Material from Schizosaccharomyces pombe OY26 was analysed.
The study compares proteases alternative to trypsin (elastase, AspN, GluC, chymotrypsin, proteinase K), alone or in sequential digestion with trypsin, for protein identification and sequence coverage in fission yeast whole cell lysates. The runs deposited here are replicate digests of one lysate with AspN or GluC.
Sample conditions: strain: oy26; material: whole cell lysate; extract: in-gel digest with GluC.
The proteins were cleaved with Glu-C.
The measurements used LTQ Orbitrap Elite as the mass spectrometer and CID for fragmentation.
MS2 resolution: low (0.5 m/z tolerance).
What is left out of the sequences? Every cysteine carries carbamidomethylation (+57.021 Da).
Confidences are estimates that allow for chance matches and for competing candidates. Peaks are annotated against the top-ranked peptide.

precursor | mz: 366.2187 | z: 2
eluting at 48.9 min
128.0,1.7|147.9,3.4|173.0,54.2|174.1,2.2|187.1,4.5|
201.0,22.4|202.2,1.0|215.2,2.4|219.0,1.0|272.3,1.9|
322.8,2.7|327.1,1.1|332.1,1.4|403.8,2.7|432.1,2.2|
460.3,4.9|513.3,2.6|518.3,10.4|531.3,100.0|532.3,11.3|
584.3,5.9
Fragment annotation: y1 147.9, y2 219.0, y3 332.1, y4 460.3, y5 531.3, y6++ 322.8, b2 201.0, b6 584.3, a2 173.0, y5 isotope 532.3
Suggested sequence: SLAKLAE
ID confidence: secure
Mods: none
Chemical formula: C32H58N8O11
Theoretical neutral mass: 730.4225 Da
Mass error: +0.5 ppm
Share of listed intensity explained: 86%
Cleavages seen: 6 of 6
Stretches of unproven order: none